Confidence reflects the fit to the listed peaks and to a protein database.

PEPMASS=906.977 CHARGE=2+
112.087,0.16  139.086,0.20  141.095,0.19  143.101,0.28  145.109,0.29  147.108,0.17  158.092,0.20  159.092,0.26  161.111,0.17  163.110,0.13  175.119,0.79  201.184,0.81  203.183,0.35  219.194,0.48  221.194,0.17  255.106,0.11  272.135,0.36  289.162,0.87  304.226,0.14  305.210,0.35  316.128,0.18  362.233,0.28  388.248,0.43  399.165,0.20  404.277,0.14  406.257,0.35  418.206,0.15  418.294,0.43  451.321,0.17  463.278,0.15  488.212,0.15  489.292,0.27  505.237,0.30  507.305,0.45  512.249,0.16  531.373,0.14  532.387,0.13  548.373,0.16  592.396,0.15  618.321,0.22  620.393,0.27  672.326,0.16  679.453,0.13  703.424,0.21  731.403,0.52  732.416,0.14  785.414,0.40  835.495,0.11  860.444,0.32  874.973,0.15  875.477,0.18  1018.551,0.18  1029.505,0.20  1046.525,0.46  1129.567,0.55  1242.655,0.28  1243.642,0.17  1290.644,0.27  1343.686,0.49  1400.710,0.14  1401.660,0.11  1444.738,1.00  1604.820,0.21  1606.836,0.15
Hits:
1. [+304.2054]-TTLM[+15.9949]WELISENR, 99%
Mods: an iTRAQ 8-plex tag on the N-terminus and oxidation on M4 | Chemical formula: C72[13C]7H129N20[15N]O25S | Theoretical neutral mass: 1811.9394 Da | Cleavages seen: 11 of 11 | Measured neutral mass: 1811.939 Da | Stretches of unproven order: none
Peaks accounted for: 289.162 y2, 175.119 y1, 1129.567 y9-64, 731.403 y6, 1046.525 y8, 507.305 b2, 272.135 y2-17, 305.210 tag ion, 406.257 b1, 860.444 y7, 505.237 y4, 1242.655 y10-64, 620.393 b3, 489.292 b2-18, 159.092 imm. W, 618.321 y5, 158.092 y1-17, 1029.505 y8-17, 1018.551 b6-64, 875.477 p-64^2+ iso1, 112.087 imm. R-17, 592.396 a3, 418.206 y3, 488.212 y4-17, 874.973 p-64^2+

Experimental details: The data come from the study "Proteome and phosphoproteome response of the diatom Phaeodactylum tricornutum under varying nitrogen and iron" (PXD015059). Source species: Phaeodactylum tricornutum. Peptides were generated by digestion with trypsin. Note that the instrument was LTQ Orbitrap Velos.